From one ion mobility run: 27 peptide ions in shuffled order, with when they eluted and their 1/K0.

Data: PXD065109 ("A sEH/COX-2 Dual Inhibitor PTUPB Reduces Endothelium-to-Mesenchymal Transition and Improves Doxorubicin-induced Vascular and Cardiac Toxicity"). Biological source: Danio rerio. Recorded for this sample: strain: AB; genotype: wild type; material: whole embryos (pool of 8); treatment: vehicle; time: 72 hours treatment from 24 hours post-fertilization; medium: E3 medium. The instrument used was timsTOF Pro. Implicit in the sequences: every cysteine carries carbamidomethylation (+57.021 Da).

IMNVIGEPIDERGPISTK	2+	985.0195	63.8	1.140
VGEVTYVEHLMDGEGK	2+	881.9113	64.0	1.132
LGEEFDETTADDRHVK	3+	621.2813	61.6	0.823
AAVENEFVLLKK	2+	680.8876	64.1	0.969
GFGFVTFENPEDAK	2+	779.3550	62.9	1.023
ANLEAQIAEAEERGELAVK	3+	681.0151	64.1	0.933
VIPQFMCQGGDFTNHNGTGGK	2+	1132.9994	61.6	1.214
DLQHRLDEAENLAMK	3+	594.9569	63.8	0.817
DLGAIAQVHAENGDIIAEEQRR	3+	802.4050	63.9	1.019
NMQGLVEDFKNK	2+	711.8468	61.8	1.010
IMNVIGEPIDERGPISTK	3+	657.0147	63.8	0.885
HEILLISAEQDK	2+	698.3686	62.6	0.980
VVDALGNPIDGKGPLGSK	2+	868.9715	61.5	1.115
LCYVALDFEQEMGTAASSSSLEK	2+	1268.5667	64.0	1.268
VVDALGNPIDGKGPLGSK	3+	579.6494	61.6	0.846
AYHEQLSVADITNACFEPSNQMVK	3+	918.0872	63.8	0.972
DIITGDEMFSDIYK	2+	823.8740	61.5	1.025
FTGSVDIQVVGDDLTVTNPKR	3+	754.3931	63.8	0.943
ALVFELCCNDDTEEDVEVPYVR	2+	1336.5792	64.0	1.286
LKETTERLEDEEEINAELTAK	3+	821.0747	63.8	0.933
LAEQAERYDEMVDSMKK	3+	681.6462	63.0	0.911
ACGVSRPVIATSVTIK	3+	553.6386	61.5	0.780
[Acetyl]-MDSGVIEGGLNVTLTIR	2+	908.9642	62.8	1.198
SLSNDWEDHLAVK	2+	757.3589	61.8	1.009
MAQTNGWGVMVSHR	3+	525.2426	61.4	0.800
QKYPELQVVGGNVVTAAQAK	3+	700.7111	61.5	0.879
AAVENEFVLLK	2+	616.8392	61.9	0.914